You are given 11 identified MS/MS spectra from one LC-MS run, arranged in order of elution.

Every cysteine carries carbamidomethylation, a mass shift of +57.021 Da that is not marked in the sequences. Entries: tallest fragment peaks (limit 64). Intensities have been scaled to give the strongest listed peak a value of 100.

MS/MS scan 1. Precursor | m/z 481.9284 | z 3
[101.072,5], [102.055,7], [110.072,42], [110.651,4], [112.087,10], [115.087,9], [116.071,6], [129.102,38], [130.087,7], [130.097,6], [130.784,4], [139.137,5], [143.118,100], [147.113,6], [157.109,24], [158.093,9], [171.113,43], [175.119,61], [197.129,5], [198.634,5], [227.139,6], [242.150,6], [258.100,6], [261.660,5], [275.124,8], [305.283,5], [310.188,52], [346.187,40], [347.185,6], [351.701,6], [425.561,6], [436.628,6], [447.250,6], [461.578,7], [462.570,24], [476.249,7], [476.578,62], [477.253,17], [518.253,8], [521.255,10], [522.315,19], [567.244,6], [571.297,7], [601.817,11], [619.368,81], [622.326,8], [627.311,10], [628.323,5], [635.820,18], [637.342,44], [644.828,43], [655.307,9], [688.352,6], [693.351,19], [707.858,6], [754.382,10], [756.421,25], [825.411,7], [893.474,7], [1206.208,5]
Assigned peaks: imm. H = 110.072, imm. R-NH3 = 112.087, a2 = 143.118, y1-H2O = 157.109, y1-NH3 = 158.093, b2 = 171.113, y1 = 175.119, b3 = 242.150, y4++ = 261.660, internal HH = 275.124, y5++ = 310.188, y7++ = 447.250, precursor-NH3+++ = 476.249, y4 = 522.315, y10++ = 601.817, y5 = 619.368, y11++ = 637.342, b7 = 688.352, y6 = 756.421, b8 = 825.411
Peptide matches: {"GLAATHHHPPLHR": "99%"}
PTMs: none; Observed mass: 1442.763 Da

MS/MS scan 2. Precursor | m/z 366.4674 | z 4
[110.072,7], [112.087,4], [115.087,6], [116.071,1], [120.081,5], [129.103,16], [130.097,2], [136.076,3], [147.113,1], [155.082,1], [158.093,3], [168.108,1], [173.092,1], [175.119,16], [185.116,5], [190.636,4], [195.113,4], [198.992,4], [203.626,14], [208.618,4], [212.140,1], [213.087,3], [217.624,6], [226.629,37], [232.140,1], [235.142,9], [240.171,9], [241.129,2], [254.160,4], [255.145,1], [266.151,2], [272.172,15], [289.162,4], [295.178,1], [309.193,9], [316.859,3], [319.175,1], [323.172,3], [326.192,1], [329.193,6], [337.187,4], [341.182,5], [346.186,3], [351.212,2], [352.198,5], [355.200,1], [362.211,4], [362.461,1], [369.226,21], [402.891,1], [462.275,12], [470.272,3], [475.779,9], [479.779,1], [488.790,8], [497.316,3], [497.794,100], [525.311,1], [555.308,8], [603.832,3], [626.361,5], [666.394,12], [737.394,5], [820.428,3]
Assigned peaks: imm. R-NH3 = 112.087, b2++ = 129.103, internal AT-H2O = 155.082, y1-NH3 = 158.093, internal AT = 173.092, y1 = 175.119, y3++ = 185.116, internal PP = 195.113, internal PN[Deamidated] = 213.087, b4-NH3++ = 226.629, b4++ = 235.142, b2-NH3 = 240.171, y2-H2O = 254.160, y2-NH3 = 255.145, y2 = 272.172, internal ATR = 329.193, internal KPN[Deamidated] = 341.182, y3-H2O = 351.212, y3-NH3 = 352.198, precursor-NH3++++ = 362.211, precursor-NH3++++ M+1 = 362.461, y3 = 369.226, y11+++ = 402.891, y8++ = 462.275, y4 = 470.272, y9++ = 497.794, y10++ = 555.308, y11++ = 603.832, y6 = 666.394
Peptide matches: {"KKPN[Deamidated]ATRPVTPPR": "99%"}
PTMs: deamidation on N4; Observed mass: 1461.840 Da

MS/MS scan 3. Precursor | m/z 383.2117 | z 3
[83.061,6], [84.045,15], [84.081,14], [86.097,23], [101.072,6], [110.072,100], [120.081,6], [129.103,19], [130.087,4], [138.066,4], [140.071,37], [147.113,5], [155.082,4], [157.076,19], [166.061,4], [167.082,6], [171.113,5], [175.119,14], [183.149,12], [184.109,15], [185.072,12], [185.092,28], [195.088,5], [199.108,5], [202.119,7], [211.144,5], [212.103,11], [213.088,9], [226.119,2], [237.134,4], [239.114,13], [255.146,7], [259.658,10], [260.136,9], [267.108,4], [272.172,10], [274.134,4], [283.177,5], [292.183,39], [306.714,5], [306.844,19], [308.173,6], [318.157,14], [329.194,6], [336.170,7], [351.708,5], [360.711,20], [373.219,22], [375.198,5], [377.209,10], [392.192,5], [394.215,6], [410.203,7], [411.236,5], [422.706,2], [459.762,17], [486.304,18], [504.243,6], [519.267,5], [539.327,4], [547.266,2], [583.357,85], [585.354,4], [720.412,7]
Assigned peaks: imm. Q-NH3 = 84.045, imm. L/I = 86.097, a1 = 101.072, imm. H = 110.072, internal TP-CO = 171.113, y1 = 175.119, internal PL-CO = 183.149, internal TP = 199.108, a2 = 202.119, internal PL = 211.144, b2-H2O = 212.103, b2-NH3 = 213.088, internal TH = 239.114, y2-NH3 = 255.146, y2 = 272.172, b5-H2O++ = 274.134, y5-H2O++ = 283.177, y5++ = 292.183, y8+++ = 306.844, internal PTH-H2O = 318.157, internal PTH = 336.170, y6-H2O++ = 351.708, y6++ = 360.711, y3 = 373.219, precursor-H2O+++ = 377.209, b4-H2O = 410.203, y7++ = 411.236, y8++ = 459.762, y4 = 486.304, b5-H2O = 547.266, y5 = 583.357, y6 = 720.412
Peptide matches: {"QTPTHPLTPR": "99%"}
PTMs: none; Observed mass: 1146.613 Da

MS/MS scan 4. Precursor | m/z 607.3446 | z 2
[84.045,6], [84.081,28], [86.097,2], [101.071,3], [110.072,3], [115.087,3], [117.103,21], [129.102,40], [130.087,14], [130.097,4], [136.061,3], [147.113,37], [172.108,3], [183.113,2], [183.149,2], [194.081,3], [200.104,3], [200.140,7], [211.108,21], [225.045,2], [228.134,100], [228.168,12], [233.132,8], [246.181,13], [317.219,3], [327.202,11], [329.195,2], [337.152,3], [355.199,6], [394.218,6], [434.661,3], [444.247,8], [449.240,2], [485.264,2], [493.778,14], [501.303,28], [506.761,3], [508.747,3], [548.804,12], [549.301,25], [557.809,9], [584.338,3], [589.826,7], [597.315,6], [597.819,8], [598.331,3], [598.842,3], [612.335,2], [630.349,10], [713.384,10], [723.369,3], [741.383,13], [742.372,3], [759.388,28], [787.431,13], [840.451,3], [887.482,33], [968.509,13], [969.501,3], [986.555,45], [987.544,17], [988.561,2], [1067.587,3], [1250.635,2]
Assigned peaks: imm. E-H2O = 84.045, imm. K-NH3 = 84.081, imm. Q = 101.071, y1-H2O = 129.102, y1-NH3 = 130.087, y1 = 147.113, a2 = 200.140, b2-NH3 = 211.108, b2 = 228.134, y2 = 246.181, y3 = 317.219, b3 = 327.202, internal PSAV = 355.199, y8++ = 444.247, b8++ = 449.240, y9-NH3++ = 485.264, y9++ = 493.778, y5 = 501.303, y10-H2O++ = 548.804, y10-NH3++ = 549.301, y10++ = 557.809, b5 = 584.338, precursor-H2O++ = 598.331, y6-H2O = 612.335, y6 = 630.349, b6 = 713.384, y7-H2O = 741.383, y7-NH3 = 742.372, y7 = 759.388, y8 = 887.482, b9 = 968.509, y9 = 986.555, b10 = 1067.587
Peptide matches: {"VQVKEEPSAVK": "99%"}
PTMs: none; Observed mass: 1212.675 Da

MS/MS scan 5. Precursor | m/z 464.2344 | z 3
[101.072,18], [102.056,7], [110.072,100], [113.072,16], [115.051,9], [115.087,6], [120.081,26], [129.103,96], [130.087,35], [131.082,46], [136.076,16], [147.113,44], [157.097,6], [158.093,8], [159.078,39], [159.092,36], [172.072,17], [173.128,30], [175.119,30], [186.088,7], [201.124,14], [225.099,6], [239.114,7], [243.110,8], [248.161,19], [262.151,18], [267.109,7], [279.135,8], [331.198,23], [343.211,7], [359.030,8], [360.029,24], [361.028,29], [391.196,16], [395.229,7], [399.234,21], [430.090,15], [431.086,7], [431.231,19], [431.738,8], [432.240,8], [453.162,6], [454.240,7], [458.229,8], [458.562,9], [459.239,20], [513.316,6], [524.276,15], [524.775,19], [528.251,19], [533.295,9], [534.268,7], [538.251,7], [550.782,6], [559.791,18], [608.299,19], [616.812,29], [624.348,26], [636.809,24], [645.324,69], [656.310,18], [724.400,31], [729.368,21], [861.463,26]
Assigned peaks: imm. H = 110.072, imm. F = 120.081, y1-H2O = 129.103, y1-NH3 = 130.087, a2 = 131.082, y1 = 147.113, internal NA-CO = 158.093, b2 = 159.078, imm. W = 159.092, internal GN = 172.072, internal NA = 186.088, internal HS = 225.099, internal GNA = 243.110, y2 = 248.161, y3 = 395.229, y7++ = 431.231, precursor-H2O+++ = 458.229, precursor-NH3+++ = 458.562, y8++ = 524.276, y8++ M+1 = 524.775, y9-H2O++ = 550.782, y9++ = 559.791, y10-NH3++ = 608.299, y10++ = 616.812, y11-NH3++ = 636.809, y11++ = 645.324, y6 = 724.400, y7 = 861.463
Peptide matches: {"TGNAWHSKNFTK": "99%"}
PTMs: none; Observed mass: 1389.681 Da

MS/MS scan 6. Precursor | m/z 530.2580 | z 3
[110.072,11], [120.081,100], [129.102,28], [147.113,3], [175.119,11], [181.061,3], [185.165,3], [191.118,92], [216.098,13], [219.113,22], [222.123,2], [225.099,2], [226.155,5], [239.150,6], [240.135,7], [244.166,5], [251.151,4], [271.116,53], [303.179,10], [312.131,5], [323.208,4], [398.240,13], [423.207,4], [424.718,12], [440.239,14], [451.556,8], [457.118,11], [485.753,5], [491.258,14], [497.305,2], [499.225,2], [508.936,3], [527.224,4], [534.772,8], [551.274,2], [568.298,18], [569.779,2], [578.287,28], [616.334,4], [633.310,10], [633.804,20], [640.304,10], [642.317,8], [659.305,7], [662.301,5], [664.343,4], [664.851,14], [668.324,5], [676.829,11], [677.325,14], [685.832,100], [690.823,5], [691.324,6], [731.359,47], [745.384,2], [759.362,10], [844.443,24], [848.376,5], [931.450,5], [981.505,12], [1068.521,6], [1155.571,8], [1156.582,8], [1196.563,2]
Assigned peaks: imm. H = 110.072, imm. F = 120.081, y1 = 175.119, a2 = 191.118, internal SQ = 216.098, b2 = 219.113, internal SH = 225.099, internal HL = 251.151, y2 = 303.179, internal SSH = 312.131, y3-NH3 = 423.207, y3 = 440.239, y7++ = 491.258, y8++ = 534.772, y4-NH3 = 551.274, y4 = 568.298, y9-NH3++ = 569.779, y9++ = 578.287, y10-H2O++ = 633.310, y10-NH3++ = 633.804, y10++ = 642.317, y11-H2O++ = 676.829, y11-NH3++ = 677.325, y11++ = 685.832, y5 = 731.359, y12++ = 759.362, y6 = 844.443, y7 = 981.505, y9 = 1155.571, y9 M+1 = 1156.582
Peptide matches: {"AFSQSSHLYQHQR": "99%"}
PTMs: none; Observed mass: 1587.752 Da

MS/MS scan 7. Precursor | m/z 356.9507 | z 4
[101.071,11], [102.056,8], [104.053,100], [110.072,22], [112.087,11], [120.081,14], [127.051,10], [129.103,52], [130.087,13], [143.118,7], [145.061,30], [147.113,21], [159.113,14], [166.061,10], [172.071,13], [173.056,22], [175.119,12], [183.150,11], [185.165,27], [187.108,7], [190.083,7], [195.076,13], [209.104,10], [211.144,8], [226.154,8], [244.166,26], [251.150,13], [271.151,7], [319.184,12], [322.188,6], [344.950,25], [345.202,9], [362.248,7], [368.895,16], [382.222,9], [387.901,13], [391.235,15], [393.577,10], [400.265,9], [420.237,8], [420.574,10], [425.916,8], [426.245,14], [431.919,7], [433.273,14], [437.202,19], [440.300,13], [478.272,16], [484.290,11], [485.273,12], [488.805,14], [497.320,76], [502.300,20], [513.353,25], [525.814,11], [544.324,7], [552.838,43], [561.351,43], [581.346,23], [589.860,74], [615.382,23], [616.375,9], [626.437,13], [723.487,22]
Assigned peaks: imm. Q = 101.071, imm. M = 104.053, imm. R-NH3 = 112.087, y1-H2O = 129.103, y1-NH3 = 130.087, internal N[Deamidated]G-CO = 145.061, y1 = 147.113, internal N[Deamidated]G = 173.056, internal PL-CO = 183.150, internal PL = 211.144, y2-H2O = 226.154, y2 = 244.166, internal NR = 271.151, y6++ = 362.248, y10+++ = 393.577, y3 = 400.265, y11+++ = 431.919, y7++ = 440.300, y8-NH3++ = 488.805, y8++ = 497.320, y4 = 513.353, y9-NH3++ = 552.838, y9++ = 561.351, y10-NH3++ = 581.346, y10++ = 589.860, y5 = 626.437, y6 = 723.487
Peptide matches: {"MN[Deamidated]GQNRPLIRPK": "99%"}
PTMs: deamidation on N2; Observed mass: 1423.774 Da

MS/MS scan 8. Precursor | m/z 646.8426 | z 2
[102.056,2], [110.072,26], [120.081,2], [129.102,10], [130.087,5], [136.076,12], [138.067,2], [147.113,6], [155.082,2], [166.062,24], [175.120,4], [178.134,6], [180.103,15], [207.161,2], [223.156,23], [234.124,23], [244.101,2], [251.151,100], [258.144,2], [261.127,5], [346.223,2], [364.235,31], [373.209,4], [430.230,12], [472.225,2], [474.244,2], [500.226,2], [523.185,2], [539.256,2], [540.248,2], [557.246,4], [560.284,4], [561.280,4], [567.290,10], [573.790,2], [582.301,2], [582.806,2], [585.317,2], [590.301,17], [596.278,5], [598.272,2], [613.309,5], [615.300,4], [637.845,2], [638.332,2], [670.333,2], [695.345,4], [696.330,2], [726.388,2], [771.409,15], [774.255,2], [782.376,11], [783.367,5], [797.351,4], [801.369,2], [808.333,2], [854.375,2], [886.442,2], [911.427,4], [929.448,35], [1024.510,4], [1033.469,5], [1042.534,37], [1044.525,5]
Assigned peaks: imm. E = 102.056, imm. H = 110.072, imm. F = 120.081, y1-H2O = 129.102, y1-NH3 = 130.087, y1 = 147.113, internal GP = 155.082, a2 = 223.156, b2 = 251.151, y2-H2O = 258.144, b3-H2O = 346.223, b3 = 364.235, y3 = 373.209, y4 = 430.230, y5 = 567.290, b11++ = 573.790, y11++ = 590.301, y6 = 638.332, y7 = 695.345, b7 = 726.388, y8 = 782.376, y9 = 929.448, y10 = 1042.534
Peptide matches: {"LHIFSGAHGPEK": "99%"}
PTMs: none; Observed mass: 1291.671 Da

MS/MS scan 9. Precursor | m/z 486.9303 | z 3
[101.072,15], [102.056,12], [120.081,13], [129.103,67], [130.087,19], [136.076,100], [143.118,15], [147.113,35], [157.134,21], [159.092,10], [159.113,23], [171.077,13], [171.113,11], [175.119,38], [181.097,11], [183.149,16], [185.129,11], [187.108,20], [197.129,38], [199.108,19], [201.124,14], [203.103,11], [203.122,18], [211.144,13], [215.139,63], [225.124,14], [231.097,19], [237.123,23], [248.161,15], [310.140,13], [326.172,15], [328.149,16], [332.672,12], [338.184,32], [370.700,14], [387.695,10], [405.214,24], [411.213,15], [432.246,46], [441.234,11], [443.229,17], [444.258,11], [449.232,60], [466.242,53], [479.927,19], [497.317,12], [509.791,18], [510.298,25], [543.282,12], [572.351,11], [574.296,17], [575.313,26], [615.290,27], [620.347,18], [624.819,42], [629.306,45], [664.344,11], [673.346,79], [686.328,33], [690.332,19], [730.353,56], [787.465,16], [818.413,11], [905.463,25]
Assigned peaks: imm. E = 102.056, y1-H2O = 129.103, y1-NH3 = 130.087, y1 = 147.113, y3-H2O++ = 159.092, a2 = 183.149, b2 = 211.144, y2 = 248.161, internal PTE-H2O = 310.140, internal PTE = 328.149, y4 = 432.246, b4 = 441.234, y12+++ = 449.232, y5-H2O = 543.282, y10++ = 574.296, y11++ = 624.819, y12-H2O++ = 664.344, y12++ = 673.346, y6 = 690.332, y8 = 905.463
Peptide matches: {"LPTELSKEEPSTK": "99%"}
PTMs: none; Observed mass: 1457.769 Da

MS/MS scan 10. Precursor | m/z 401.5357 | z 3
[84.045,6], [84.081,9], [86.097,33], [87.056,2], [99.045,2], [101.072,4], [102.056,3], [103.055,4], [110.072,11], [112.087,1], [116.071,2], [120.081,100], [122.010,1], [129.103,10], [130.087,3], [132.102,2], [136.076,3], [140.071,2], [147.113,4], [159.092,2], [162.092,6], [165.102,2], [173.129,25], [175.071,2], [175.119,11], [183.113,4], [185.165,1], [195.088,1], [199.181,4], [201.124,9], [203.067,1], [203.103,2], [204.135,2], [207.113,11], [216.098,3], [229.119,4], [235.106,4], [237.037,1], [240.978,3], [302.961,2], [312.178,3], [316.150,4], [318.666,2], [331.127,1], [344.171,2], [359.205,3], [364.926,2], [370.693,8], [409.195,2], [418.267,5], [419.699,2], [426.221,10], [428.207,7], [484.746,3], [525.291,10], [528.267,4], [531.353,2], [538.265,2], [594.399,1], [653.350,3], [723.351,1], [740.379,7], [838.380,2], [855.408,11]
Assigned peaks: imm. Q-NH3 = 84.045, imm. L/I = 86.097, imm. N = 87.056, imm. Q = 101.072, imm. H = 110.072, imm. R-NH3 = 112.087, imm. F = 120.081, internal SL-CO = 173.129, internal DS-CO = 175.071, y1 = 175.119, internal SL-H2O = 183.113, internal SL = 201.124, internal DS = 203.067, a2 = 207.113, internal SQ = 216.098, internal LD = 229.119, b2 = 235.106, y2 = 312.178, internal SLD = 316.150, y5-NH3++ = 318.666, internal DSQ = 331.127, y6++ = 370.693, y3-NH3 = 409.195, y7-NH3++ = 419.699, y3 = 426.221, y7++ = 428.207, y8++ = 484.746, y4 = 525.291, y9++ = 528.267, y5 = 653.350, y6-NH3 = 723.351, y6 = 740.379, y7-NH3 = 838.380, y7 = 855.408
Peptide matches: {"FSLDSQVNHR": "99%"}
PTMs: none; Observed mass: 1201.585 Da

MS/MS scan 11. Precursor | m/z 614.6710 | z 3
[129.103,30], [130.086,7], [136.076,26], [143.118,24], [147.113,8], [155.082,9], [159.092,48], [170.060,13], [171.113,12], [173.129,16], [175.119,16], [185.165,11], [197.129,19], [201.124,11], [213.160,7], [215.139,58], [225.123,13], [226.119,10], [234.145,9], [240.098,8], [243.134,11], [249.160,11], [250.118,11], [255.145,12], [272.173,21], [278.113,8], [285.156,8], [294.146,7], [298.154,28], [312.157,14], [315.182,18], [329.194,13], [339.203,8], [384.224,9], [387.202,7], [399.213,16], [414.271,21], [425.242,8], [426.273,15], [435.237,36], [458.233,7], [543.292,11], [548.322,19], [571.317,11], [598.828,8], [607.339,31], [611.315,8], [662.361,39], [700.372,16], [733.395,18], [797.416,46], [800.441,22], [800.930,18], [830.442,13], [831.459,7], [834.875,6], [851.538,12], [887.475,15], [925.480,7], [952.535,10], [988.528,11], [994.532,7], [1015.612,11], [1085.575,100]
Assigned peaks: imm. Y = 136.076, internal GP = 155.082, imm. W = 159.092, internal LS-CO = 173.129, y1 = 175.119, internal LS = 201.124, a2 = 215.139, b2-H2O = 225.123, internal GPA = 226.119, b2 = 243.134, y2-NH3 = 255.145, y2 = 272.173, b3-H2O = 312.157, internal WK = 315.182, internal KPTG = 384.224, internal SLW = 387.202, b4-H2O = 425.242, y3 = 435.237, y10++ = 543.292, y4 = 548.322, y11-NH3++ = 598.828, y11++ = 607.339, b5-H2O = 611.315, y5 = 662.361, y12++ = 700.372, y6 = 733.395, y14++ = 800.441, y7 = 830.442, y8 = 887.475, y9 = 988.528, b9-H2O = 994.532, y10 = 1085.575
Peptide matches: {"ELSLWKPTGPANIYPR": "99%"}
PTMs: none; Observed mass: 1840.991 Da

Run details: The biological source of the sample is Homo sapiens. Recorded for this sample: method: label-free. enzyme=trypsin. MS2 fragmentation method: HCD.